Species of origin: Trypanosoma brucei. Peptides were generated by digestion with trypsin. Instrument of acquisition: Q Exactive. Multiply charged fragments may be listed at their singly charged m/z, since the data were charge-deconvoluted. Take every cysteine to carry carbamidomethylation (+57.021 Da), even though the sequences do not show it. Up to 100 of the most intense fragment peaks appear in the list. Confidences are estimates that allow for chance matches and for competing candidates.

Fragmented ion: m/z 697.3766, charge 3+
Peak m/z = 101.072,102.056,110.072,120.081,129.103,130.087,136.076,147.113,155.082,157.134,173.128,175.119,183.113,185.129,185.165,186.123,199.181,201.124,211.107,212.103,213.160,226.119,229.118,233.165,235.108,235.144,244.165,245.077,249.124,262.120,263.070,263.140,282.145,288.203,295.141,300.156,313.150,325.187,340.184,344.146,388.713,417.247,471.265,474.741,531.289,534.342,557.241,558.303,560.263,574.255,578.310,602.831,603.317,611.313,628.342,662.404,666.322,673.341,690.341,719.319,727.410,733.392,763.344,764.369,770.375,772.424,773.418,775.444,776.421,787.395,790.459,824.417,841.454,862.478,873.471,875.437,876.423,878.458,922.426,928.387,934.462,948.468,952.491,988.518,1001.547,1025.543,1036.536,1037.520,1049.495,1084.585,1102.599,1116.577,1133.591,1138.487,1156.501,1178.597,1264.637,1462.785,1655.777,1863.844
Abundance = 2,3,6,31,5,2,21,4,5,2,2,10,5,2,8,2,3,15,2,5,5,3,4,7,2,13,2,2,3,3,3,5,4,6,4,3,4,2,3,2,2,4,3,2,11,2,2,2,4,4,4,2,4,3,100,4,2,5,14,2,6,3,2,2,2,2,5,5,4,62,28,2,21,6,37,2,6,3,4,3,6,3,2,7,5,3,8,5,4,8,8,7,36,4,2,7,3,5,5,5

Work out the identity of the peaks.
mz,ion
101.072,Imm-Q
102.056,Imm-E
110.072,Imm-H
120.081,Imm-F
175.119,y1
185.165,a2
213.160,b2
226.119,int PGA
282.145,int AVE-H2O
295.141,int PNT-H2O
300.156,int AVE
313.150,int PNT
325.187,int VPGA
531.289,y5
534.342,b5
611.313,y6-NH3
628.342,y6
662.404,b7
727.410,y7
770.375,y15-NH3^2
790.459,b8
824.417,y8-NH3
841.454,y8
988.518,y9
1001.547,b10
1084.585,b11-H2O
1102.599,b11
1462.785,b14

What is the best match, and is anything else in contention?
LVLAHGAQPNTFNVPGAVER
Match confidence: very high